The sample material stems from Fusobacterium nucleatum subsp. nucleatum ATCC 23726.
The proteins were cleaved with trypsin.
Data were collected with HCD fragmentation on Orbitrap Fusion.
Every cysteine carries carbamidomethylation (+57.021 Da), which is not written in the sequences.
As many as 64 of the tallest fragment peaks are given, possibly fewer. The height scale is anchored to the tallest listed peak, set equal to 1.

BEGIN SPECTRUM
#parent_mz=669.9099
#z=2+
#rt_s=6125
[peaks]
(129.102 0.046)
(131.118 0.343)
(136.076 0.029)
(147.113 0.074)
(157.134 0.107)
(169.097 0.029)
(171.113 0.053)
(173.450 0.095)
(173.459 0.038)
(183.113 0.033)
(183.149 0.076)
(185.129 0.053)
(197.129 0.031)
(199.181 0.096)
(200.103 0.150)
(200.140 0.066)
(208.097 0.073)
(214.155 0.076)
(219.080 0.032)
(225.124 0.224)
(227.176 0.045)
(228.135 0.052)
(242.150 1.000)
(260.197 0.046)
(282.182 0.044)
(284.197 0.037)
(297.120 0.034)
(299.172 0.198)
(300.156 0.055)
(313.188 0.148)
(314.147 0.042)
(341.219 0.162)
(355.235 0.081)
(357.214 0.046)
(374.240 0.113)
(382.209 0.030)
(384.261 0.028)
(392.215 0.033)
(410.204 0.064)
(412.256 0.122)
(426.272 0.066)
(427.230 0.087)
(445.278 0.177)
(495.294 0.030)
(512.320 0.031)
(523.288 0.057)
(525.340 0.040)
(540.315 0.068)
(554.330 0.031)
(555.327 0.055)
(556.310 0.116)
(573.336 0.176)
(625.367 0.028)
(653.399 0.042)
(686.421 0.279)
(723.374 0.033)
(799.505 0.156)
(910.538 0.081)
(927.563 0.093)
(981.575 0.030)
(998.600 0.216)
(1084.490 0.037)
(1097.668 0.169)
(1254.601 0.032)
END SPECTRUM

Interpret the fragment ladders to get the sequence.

Charge 2+ and m/z 669.9099 put the neutral mass of the precursor at 1337.805 Da.

y ladder as read from the C-terminus, with water plus a proton (19.018) as the base:
y1 147.113: +128.095 = K
y2 260.197: +113.084 = L/I
y3 374.240: +114.043 = N
y4 445.278: +71.038 = A
y5 573.336: +128.058 = Q
y6 686.421: +113.085 = L/I
y7 799.505: +113.084 = L/I
y8 927.563: +128.058 = Q
y9 998.600: +71.037 = A
y10 1097.668: +99.068 = V
Difference between MH+ and the last y ion: 241.14 = a gap, perhaps L/I + Q

Reading from the N-terminal end, the b series starts at a proton (1.007):
b2 242.150: +241.143 = a gap, perhaps L/I + Q
b3 341.219: +99.069 = V
b4 412.256: +71.037 = A
b5 540.315: +128.059 = Q
b6 653.399: +113.084 = L/I

Result: (241.143 Da)VAQLLQANLK, incomplete where a mass is shown. Any L could be I.

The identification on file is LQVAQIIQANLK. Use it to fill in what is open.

LQ accounts for the 241.143 gap (calc. 241.143).
The whole peptide comes to 1337.803 Da, against 1337.805 measured.

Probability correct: 0.99
Fragment assignments: y1-H2O at 129.102, y1 at 147.113, internal-VA at 171.113, internal-II-CO at 199.181, internal-AQ at 200.103, internal-QV-CO at 200.140, a2 at 214.155, b2-NH3 at 225.124, internal-II at 227.176, internal-QV at 228.135, b2 at 242.150, y2 at 260.197, internal-QVA at 299.172, internal-AQI at 313.188, internal-QAN at 314.147, b3 at 341.219, internal-QII at 355.235, y3-NH3 at 357.214, y3 at 374.240, a4 at 384.261, b4 at 412.256, internal-AQII at 426.272, internal-QVAQ at 427.230, y4 at 445.278, a5 at 512.320, b5-NH3 at 523.288, b5 at 540.315, y5-NH3 at 556.310, y5 at 573.336, b6 at 653.399, y6 at 686.421, y7 at 799.505, y8-NH3 at 910.538, y8 at 927.563, y9-NH3 at 981.575, y9 at 998.600, y10 at 1097.668